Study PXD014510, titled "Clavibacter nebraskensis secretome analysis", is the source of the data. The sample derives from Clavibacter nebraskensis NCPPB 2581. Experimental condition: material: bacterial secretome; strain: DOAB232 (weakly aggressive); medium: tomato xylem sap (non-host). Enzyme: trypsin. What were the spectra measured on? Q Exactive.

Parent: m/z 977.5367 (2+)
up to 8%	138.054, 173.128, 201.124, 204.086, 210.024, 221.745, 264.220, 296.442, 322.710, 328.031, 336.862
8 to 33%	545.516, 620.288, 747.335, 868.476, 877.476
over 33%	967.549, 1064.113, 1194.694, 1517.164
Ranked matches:
#1 SLGSSNTINIVHATVEALK	0.60
Peaks accounted for:
- 173.128: a2
- 201.124: b2
- 868.476: y8
- 877.476: y17^2+
- 967.549: y9
- 1194.694: y11